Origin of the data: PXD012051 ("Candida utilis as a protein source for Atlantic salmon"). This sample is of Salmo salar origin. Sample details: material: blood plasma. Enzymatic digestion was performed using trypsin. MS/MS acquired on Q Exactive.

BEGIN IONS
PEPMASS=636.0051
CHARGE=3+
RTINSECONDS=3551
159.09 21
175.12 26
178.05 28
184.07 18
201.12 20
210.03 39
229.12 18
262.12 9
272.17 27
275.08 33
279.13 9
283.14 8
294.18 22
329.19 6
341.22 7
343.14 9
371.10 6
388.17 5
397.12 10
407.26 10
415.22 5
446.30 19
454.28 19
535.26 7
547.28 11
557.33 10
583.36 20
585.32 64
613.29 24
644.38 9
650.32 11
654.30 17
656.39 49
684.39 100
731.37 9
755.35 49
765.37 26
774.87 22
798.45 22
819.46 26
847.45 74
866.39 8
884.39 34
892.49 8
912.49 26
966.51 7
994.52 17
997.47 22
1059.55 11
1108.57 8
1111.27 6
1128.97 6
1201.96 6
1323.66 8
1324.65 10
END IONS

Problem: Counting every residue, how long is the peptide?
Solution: Residues: 16.

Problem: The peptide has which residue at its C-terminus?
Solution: K, lysine.

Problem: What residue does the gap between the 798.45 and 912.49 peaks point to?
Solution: Subtraction gives 114.04, which matches the residue mass of asparagine (N) (114.04).

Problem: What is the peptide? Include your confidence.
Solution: RPLSMVYFNSQHSIVK 0.99

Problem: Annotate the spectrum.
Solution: 446.30 = y4 | 583.36 = y5 | 798.45 = y7 | 912.49 = y8 | 1059.55 = y9 | 454.28 = b4 | 585.32 = b5 | 684.39 = b6 | 847.45 = b7 | 994.52 = b8 | 1108.57 = b9 | 1323.66 = b11 | 175.12 = b3-H2O^2 | 415.22 = b7-H2O^2 | 765.37 = b13-H2O^2 | 557.33 = a5 | 656.39 = a6 | 819.46 = a7 | 201.12 = int LS | 262.12 = int FN